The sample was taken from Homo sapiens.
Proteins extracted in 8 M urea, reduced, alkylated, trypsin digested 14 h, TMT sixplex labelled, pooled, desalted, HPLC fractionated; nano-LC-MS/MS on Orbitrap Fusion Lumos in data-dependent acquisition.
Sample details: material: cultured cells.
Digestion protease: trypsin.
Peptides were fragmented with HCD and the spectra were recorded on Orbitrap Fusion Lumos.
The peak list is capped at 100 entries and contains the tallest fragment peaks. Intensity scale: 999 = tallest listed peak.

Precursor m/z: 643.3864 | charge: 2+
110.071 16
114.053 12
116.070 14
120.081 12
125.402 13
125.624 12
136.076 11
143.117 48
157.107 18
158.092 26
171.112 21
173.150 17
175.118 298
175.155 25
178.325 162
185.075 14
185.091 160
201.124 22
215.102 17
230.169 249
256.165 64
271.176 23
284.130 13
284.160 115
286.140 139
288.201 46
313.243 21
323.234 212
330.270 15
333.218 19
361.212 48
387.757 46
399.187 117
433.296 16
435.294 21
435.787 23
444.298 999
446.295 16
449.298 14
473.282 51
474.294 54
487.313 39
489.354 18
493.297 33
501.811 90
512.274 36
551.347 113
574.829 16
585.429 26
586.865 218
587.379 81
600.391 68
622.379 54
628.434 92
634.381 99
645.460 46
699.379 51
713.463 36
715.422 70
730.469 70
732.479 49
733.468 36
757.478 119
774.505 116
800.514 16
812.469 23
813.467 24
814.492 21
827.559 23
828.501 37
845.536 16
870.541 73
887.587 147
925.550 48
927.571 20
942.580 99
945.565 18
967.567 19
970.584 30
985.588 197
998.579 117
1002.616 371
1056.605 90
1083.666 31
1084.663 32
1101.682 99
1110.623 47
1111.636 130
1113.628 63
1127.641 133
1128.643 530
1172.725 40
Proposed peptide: (+42.01)-AAVDLEK(+229.16)LR
P(correct): 0.99
Formula: C54[13C]4H101N14[15N]O17 | Theoretical neutral mass: 1284.7604 Da | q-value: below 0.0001 | Protein: ATP-dependent 6-phosphofructokinase, liver type (PFKL, P17858) | Order not shown by the fragments: none
Annotated peaks: 114.053 b1, 143.117 internal-AV-CO, 157.107 y1-H2O, 158.092 y1-NH3, 171.112 internal-AV, 175.118 y1, 185.091 b2, 215.102 internal-VD, 230.169 cleaved tag, 256.165 a3, 271.176 y2-NH3, 284.160 b3, 286.140 internal-AVD, 288.201 y2, 387.757 y4++, 399.187 b4, 435.294 y5-H2O++, 435.787 y5-NH3++, 444.298 y5++, 493.297 y6-NH3++, 501.811 y6++, 512.274 b5, 551.347 y7++, 586.865 y8++, 600.391 internal-LEK(+229.16), 628.434 y3-NH3, 634.381 p-H2O++, 645.460 y3, 715.422 internal-DLEK(+229.16), 757.478 y4-NH3, 774.505 y4, 887.587 y5, 970.584 a7, 985.588 y6-NH3, 998.579 b7, 1002.616 y6, 1083.666 y7-H2O, 1084.663 y7-NH3, 1101.682 y7, 1172.725 y8